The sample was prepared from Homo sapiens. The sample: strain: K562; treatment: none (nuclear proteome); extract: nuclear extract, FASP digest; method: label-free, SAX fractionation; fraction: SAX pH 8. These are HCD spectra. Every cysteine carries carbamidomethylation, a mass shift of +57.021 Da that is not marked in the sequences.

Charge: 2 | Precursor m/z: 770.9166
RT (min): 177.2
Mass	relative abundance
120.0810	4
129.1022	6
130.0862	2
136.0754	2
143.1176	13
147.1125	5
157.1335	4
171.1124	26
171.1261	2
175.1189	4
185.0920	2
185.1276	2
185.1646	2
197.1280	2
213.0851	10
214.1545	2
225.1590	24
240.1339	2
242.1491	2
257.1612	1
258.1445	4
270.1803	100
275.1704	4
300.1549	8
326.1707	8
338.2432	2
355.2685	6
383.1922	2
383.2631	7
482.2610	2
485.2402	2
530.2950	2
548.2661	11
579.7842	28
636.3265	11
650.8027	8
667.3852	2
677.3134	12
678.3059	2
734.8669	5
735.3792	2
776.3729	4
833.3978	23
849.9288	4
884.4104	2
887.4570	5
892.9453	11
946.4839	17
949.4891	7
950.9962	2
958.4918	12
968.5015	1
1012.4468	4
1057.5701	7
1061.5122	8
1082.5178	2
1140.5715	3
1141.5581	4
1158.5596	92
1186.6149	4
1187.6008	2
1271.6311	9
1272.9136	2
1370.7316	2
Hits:
1) GLVLPDIGVEGSEQK | 99%
Modified residues: none
Formula: C67H113N17O24
Calculated mass: 1539.8144 Da
Share of listed intensity explained: 71%
Species: Homo sapiens
Observed mass: 1539.819 Da
Peak assignments: 270.1803 (b3), 1158.5596 (y11), 579.7842 (y11²⁺), 171.1124 (b2), 833.3978 (y8), 946.4839 (y9), 143.1176 (a2), 677.3134 (y6), 636.3265 (y12²⁺), 548.2661 (y5), 213.0851 (internal PD), 1061.5122 (y10), 326.1707 (internal LPD), 383.2631 (b4), 129.1022 (y1-H2O), 355.2685 (a4), 147.1125 (y1), 258.1445 (y2-NH3), 776.3729 (y7), 275.1704 (y2), 482.2610 (internal PDIGV), 383.1922 (internal PDIG), 185.0920 (internal PD-CO), 130.0862 (y1-NH3), 257.1612 (y2-H2O)